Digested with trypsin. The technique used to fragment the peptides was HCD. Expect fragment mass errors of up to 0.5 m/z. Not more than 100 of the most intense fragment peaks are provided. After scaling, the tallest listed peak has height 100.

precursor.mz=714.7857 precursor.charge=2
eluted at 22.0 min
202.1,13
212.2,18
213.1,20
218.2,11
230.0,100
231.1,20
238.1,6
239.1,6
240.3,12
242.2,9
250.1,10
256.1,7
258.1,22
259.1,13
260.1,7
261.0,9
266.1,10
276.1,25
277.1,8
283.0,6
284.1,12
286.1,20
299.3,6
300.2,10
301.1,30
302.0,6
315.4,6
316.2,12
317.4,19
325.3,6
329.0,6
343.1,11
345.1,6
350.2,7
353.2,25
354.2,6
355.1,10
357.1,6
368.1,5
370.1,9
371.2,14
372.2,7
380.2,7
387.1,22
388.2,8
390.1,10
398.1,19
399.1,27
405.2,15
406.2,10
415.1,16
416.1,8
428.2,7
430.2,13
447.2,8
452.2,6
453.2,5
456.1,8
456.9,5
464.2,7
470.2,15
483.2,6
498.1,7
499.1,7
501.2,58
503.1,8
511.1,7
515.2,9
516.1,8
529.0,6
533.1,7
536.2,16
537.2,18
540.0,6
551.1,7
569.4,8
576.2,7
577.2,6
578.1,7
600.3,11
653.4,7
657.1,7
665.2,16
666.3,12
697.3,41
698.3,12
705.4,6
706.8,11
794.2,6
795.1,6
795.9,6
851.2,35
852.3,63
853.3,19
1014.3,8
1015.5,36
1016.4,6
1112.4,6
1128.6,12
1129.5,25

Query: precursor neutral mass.
1427.557 Da; that is (m/z − 1.00728) times 2.

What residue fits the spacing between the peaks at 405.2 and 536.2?
The two peaks differ by 131.0; this matches methionine (M), residue mass 131.0.

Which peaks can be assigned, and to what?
{"276.1": "y(2) +EK", "405.2": "y(3) +E", "536.2": "y(4) +M", "665.2": "y(5) +E", "794.2": "y(6) +E", "851.2": "y(7) +G", "1014.3": "y(8) +Y", "600.3": "y(10) 2+ +AN", "230.0": "b(2) +DN", "301.1": "b(3) +A", "415.1": "b(4) +N", "578.1": "b(5) +Y", "258.1": "y(2)-H2O", "283.0": "b(3)-H2O", "284.1": "b(3)-NH3", "398.1": "b(4)-NH3", "202.1": "a(2)", "387.1": "a(4) or y(3)-H2O"}

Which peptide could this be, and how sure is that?
DNANYGEEMEEK
How sure: confident, 99%